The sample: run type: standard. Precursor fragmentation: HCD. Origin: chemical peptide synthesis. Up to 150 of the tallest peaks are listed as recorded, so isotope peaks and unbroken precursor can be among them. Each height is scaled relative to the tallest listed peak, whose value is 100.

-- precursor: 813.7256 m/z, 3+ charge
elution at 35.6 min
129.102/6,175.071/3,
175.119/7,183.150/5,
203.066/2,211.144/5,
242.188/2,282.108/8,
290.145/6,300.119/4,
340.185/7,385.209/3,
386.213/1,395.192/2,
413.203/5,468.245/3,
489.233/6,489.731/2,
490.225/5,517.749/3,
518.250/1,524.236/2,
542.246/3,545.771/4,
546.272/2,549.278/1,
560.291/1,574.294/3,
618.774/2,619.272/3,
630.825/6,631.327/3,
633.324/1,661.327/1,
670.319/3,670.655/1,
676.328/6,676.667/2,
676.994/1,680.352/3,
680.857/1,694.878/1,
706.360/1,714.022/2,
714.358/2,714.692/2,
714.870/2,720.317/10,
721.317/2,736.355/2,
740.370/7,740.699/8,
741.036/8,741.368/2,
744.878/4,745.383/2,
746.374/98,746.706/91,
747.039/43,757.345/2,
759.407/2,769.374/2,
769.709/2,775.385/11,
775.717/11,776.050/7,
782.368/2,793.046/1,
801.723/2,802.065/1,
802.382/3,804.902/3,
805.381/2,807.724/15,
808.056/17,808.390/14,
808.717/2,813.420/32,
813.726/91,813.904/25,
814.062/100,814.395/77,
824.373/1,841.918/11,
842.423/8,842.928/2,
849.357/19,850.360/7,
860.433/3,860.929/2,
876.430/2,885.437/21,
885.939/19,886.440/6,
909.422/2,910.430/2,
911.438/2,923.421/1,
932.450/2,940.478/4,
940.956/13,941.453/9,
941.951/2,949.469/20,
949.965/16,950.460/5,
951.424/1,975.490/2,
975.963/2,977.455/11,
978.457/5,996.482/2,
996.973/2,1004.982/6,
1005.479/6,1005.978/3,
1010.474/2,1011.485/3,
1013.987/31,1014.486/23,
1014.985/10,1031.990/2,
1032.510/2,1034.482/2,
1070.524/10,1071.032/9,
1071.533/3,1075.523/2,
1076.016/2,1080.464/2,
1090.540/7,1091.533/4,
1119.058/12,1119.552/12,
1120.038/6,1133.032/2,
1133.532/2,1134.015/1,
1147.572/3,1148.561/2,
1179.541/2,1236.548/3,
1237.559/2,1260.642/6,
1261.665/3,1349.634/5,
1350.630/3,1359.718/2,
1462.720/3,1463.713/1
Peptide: DSPLEQSGHEVGILKETEAEDR
Conf.: 99%
Modifications: none
Precursor error: -0.5 ppm
Explained intensity: 85%
Bond coverage: 19 of 21
Order not fixed by the main ion series: G8-H9, A19-E20
Fragment annotation:
814.062  precursor+++ iso1
746.374  y20+++
813.726  precursor+++
746.706  y20+++ iso1
814.395  precursor+++ iso2
747.039  y20+++ iso2
1013.987  y18++
1014.486  y18++ iso1
885.437  y16++
949.469  y17++
849.357  y7
885.939  y16++ iso1
808.056  precursor-H2O+++ iso1
949.965  y17++ iso1
807.724  precursor-H2O+++
808.390  precursor-H2O+++ iso2
940.956  y17-NH3++
1119.552  y20++ iso1
1119.058  y20++
977.455  y8
775.717  y21+++ iso1
841.918  y15++
775.385  y21+++
1070.524  y19++
720.317  y6
1014.985  y18++ iso2
1071.032  y19++ iso1
941.453  y17-NH3++ iso1
842.423  y15++ iso1
282.108  b3-H2O
175.119  y1
776.050  y21+++ iso2
1090.540  y9
340.185  internal PLE
850.360  y7 iso1
489.233  y8++
290.145  y2
1004.982  y18-H2O++
630.825  y11++
1005.479  y18-H2O++ iso1
1260.642  y11
886.440  y16++ iso2
183.150  internal PL-CO
950.460  y17++ iso2
413.203  b4
490.225  y4
1349.634  b13
978.457  y8 iso1
211.144  internal PL
545.771  y9++
300.119  b3
744.878  y13++
175.071  a2
1071.533  y19++ iso2
542.246  b5
619.272  y5
804.902  y14-NH3++
385.209  a4
680.352  y12++
468.245  internal PLEQ
1236.548  b12
860.433  b16++
1462.720  b14
1350.630  b13 iso1
1005.978  y18-H2O++ iso2
631.327  y11++ iso1
1075.523  b20++
714.358  y19+++ iso1
721.317  y6 iso1
860.929  b16++ iso1
1179.541  b11
546.272  y9++ iso1
489.731  y8++ iso1
1133.532  b21++ iso1
1080.464  b10
618.774  b12++
842.928  y15++ iso2
203.066  b2
1359.718  y12
714.022  y19+++
1076.016  b20++ iso1
941.951  y17-NH3++ iso2
524.236  b5-H2O
876.430  y16-H2O++
1237.559  b12 iso1
714.692  y19+++ iso2
757.345  b7
745.383  y13++ iso1
1133.032  b21++
395.192  b4-H2O
242.188  internal LK
1463.713  b14 iso1
951.424  b9
923.421  a9
386.213  a4 iso1
680.857  y12++ iso1